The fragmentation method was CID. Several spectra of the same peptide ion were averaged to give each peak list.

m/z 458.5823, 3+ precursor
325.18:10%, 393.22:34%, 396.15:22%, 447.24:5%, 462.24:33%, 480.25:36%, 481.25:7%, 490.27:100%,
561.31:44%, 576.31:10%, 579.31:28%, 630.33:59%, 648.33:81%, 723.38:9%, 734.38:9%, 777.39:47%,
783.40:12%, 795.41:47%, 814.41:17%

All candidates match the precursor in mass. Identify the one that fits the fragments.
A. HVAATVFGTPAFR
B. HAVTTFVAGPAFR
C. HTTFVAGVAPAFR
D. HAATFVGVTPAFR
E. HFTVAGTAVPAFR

Choice A, HVAATVFGTPAFR. How many b and y ions does each candidate match? 7 for A, 2 for B, 3 for C, 3 for D and 2 for E.

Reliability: 99%
Fragment matches:
y3: 393.22
b5-18: 462.24
b5: 480.25
b5 isotope: 481.25
y4: 490.27
b6-18: 561.31
b6: 579.31
y6-18: 630.33
y6: 648.33
y7-18: 777.39
b8: 783.40
y7: 795.41